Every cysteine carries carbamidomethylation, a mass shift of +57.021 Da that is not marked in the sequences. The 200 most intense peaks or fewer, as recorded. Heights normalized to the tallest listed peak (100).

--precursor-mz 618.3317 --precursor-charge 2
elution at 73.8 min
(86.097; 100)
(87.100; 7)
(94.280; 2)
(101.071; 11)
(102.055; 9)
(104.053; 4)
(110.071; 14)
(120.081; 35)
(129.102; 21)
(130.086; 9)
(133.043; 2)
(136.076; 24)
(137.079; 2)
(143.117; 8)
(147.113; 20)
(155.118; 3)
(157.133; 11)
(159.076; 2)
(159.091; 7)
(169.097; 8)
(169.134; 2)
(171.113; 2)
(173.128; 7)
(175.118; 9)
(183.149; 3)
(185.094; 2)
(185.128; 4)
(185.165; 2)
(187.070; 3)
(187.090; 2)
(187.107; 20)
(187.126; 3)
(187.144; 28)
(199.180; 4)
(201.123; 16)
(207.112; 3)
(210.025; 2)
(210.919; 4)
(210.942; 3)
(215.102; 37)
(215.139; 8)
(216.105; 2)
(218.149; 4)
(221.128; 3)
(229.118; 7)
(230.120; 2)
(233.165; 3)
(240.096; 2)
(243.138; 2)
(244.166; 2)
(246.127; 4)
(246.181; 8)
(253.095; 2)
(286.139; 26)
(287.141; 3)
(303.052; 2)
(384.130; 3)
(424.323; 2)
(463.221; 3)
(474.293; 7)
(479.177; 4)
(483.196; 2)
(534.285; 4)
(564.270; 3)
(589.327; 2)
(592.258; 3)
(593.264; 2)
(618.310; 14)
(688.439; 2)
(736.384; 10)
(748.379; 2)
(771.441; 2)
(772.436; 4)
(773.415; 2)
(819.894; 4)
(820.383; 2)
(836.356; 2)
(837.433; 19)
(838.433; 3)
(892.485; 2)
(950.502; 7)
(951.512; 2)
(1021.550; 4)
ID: VDALTFDDIVK (99%)
Chemical formula: C56H90N12O19
Mass error: +3.5 ppm
Backbone bonds with an ion: 8 of 10
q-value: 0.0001
Observed mass: 1234.649 Da
Peaks accounted for: y1 = 147.11; y2 = 246.18; y4 = 474.29; y5 = 589.33; y6 = 736.38; y7 = 837.43; y9 = 1021.55; b2 = 215.10; b3 = 286.14; y1-H2O = 129.10; y1-NH3 = 130.09; a2 = 187.11; int(AL-CO) = 157.13; int(DA-CO) = 159.08; int(AL) = 185.13; int(DA) = 187.07; int(LT-CO) = 187.14; int(DI-CO) = 201.12; int(LT) = 215.14; int(DI) = 229.12; int(TFDD) = 479.18; immonium L/I = 86.10; immonium F = 120.08; immonium L/I isotope = 87.10; b2 isotope = 216.11; int(DI) isotope = 230.12; b3 isotope = 287.14; y7 isotope = 838.43

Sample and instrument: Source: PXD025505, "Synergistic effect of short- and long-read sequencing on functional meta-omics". Sample details: organism: human gut metagenome; material: feces; clinical group: healthy; extract: protein fraction from sequential DNA/RNA/protein extraction, in-gel tryptic digest. Digestion was done with trypsin. Recorded on Q Exactive HF.